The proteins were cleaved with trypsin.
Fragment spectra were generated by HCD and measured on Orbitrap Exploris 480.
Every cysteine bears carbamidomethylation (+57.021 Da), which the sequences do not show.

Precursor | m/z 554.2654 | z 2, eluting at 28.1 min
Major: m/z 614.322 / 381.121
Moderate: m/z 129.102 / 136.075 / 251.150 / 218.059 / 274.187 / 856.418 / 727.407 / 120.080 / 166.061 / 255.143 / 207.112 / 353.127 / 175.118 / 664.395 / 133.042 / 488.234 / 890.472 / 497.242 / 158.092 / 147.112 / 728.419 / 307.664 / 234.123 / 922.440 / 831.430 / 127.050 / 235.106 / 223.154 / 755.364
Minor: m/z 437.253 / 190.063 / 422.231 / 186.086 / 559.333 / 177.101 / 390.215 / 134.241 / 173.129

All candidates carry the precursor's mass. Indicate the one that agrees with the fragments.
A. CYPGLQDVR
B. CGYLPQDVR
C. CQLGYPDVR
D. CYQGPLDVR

Which one? B, CGYLPQDVR.

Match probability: 98%
Interpreted peaks: 133.04 (a1), 136.08 (Imm-Y), 158.09 (y1-17), 175.12 (y1), 190.06 (a2), 218.06 (b2), 274.19 (y2), 307.66 (y5(2+)), 353.13 (a3), 381.12 (b3), 614.32 (y5), 727.41 (y6), 890.47 (y7)